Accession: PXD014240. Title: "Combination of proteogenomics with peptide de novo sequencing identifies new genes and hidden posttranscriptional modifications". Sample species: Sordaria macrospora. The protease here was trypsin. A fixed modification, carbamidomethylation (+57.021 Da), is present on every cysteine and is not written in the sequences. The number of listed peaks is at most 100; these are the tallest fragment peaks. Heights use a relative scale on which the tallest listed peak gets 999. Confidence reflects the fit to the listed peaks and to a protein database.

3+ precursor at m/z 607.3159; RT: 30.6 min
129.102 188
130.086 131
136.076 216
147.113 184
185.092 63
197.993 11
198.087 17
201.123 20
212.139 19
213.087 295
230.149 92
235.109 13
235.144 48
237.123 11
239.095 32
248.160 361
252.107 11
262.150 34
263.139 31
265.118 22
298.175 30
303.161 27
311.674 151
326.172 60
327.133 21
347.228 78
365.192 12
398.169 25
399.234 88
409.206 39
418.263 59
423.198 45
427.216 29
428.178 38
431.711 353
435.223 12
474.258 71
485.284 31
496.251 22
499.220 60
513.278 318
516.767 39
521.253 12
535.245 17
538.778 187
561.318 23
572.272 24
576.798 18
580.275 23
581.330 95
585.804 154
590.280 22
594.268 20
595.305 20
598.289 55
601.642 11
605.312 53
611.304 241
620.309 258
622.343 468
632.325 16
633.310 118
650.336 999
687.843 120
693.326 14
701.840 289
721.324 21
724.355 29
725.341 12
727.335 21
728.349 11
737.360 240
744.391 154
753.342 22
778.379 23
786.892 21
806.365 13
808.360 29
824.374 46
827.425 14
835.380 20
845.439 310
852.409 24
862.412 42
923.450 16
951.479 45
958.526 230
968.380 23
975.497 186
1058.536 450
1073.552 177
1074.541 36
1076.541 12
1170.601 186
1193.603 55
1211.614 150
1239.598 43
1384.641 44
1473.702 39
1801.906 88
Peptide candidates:
1) RIENHPDITYYAVTK	0.99
Modified residues: none
Formula: C82H126N22O25
Calculated mass: 1818.9264 Da
Share of listed intensity explained: 85%
Protein match: MTHFR SAM-binding regulatory domain-containing protein (SMACR_00862, A0A8S9A7I5)
Neutral mass: 1818.926 Da
Ion assignments:
  147.113 y1 +K
  248.160 y2 +T
  347.228 y3 +V
  418.263 y4 +A
  581.330 y5 +Y
  744.391 y6 +Y
  845.439 y7 +T
  958.526 y8 +I
  1073.552 y9 +D
  1170.601 y10 +P
  585.804 y10++
  399.234 b3 +RIE
  513.278 b4 +N
  650.336 b5 +H
  862.412 b7 +PD
  431.711 b7++
  975.497 b8 +I
  1076.541 b9 +T
  538.778 b9++
  1239.598 b10 +Y
  620.309 b10++
  701.840 b11++ +Y
  1473.702 b12 +A
  737.360 b12++
  786.892 b13++ +V
  129.102 y1-H2O
  130.086 y1-NH3
  230.149 y2-H2O
  201.123 y4-NH3++
  827.425 y7-H2O
  576.798 y10-H2O++
  496.251 b4-NH3
  632.325 b5-H2O
  633.310 b5-NH3
  365.192 b6-H2O++
  423.198 b7-NH3++
  1058.536 b9-H2O
  611.304 b10-H2O++
  693.326 b11-NH3++
  728.349 b12-H2O++
  778.379 b13-NH3++
  485.284 a4
  622.343 a5
  1211.614 a10
  601.642 precursor-NH3+++
  185.092 int PD-CO
  213.087 int PD
  235.109 int YA
  237.123 int TY-CO
  252.107 int NH
  265.118 int TY
  326.172 int PDI
  327.133 int YY
  398.169 int YYA
  427.216 int PDIT
  428.178 int TYY
  435.223 int YAVT
  499.220 int TYYA
  590.280 int PDITY
  753.342 int PDITYY
  136.076 Imm-Y
Probably mixed in: VYVQEGIYDK/2 at m/z 607.31, with b2 263.139, y5 595.305, y6 724.355, y7 852.409, y8 951.479